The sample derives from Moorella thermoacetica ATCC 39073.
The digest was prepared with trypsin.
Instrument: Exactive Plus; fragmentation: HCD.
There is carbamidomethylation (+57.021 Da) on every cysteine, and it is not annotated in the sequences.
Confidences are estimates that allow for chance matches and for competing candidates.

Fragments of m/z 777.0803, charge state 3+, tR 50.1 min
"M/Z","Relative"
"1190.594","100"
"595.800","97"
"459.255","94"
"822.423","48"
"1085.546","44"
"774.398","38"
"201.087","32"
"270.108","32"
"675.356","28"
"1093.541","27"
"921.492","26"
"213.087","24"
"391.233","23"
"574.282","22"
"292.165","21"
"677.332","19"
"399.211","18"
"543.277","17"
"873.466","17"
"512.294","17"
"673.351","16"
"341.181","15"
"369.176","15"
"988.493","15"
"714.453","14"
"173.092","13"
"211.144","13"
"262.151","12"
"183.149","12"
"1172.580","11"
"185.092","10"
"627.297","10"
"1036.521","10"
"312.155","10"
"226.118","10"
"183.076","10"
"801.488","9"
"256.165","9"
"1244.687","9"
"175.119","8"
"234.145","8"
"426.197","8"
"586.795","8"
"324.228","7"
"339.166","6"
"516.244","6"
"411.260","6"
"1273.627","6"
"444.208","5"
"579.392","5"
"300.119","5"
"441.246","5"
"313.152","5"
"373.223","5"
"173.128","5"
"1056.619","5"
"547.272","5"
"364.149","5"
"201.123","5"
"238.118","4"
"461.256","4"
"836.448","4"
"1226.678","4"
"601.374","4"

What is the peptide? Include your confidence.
{"YKVPIISPSATSPDVTVDPQSK": 0.99}

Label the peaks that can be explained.
459.255 y4+; 1085.546 y10+; 774.398 y7+; 391.233 b3+; 574.282 y5+; 292.165 b2+; 543.277 y10++; 873.466 y8+; 673.351 y6+; 988.493 y9+; 714.453 b6+; 173.092 y3-NH3++; 1172.580 y11+; 627.297 internal PDVTVD; 312.155 internal PDV; 801.488 b7+; 1244.687 b12+; 234.145 y2+; 586.795 y11++; 324.228 internal PII; 411.260 internal PIIS; 1273.627 y12+; 444.208 internal PSATS; 300.119 internal SPD; 441.246 y4-H2O+; 313.152 internal PQS; 373.223 b3-H2O+; 1226.678 b12-H2O+; 601.374 b5+

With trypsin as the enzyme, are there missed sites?
Total missed: 1 (after K2).

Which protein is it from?
Amino acid/amide ABC transporter substrate-binding protein, HAAT family (Moth_2502, Q2RFK5), residues 133 to 154; number of other genes with the same peptide: 2.